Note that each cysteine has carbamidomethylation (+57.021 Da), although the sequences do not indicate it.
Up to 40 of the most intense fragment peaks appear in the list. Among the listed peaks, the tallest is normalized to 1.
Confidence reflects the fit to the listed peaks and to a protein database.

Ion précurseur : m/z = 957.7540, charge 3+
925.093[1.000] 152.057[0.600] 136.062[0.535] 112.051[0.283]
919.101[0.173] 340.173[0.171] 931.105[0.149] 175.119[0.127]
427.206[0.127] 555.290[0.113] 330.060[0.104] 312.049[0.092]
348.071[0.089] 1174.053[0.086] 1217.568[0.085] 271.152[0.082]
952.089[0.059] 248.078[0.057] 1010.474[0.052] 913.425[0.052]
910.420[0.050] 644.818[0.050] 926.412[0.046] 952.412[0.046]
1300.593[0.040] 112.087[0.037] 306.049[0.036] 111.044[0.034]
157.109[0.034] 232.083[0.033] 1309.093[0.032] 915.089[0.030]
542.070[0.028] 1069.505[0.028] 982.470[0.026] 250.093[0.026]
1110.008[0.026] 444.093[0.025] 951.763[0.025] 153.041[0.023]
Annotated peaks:
p-H3PO4+++ 925.093
b3-H3PO4 340.173
y1 175.119
b4-H3PO4 427.206
y5 555.290
y25++ 1174.053
y26++ 1217.568
b2 271.152
p-NH3+++ 952.089
y22++ 1010.474
y13++ 644.818
imm R-NH3 112.087
y1-H2O 157.109
y28-H3PO4++ 1309.093
y11-NH3 1069.505
y10-NH3 982.470
b24-H3PO4++ 1110.008
p-H2O+++ 951.763
Proposed sequence: RNS[+79.9663]SPTEASGAAGSTETTSGGSSRPGPER
Assignment confidence: 50%
Alternatives: RNSS[+79.9663]PTEASGAAGSTETTSGGSSRPGPER, probability 40%
Localization is not certain.

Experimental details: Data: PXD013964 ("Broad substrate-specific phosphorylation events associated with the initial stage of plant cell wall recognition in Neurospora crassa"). Material from Neurospora crassa was analysed. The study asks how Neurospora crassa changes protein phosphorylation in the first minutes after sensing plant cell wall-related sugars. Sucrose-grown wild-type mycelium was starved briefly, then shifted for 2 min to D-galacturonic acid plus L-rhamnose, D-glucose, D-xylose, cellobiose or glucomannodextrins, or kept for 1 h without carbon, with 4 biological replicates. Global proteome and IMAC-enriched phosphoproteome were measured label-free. Recorded for this sample: strain: FGSC 2489; genotype: wild type; medium: Vogel's salts, pre-grown on 2% sucrose; treatment: D-xylose; dose: 2 mM; time: 2 minute; extract: IMAC phosphopeptide enrichment. Digestion protease: trypsin. Instrument for these spectra: Q Exactive.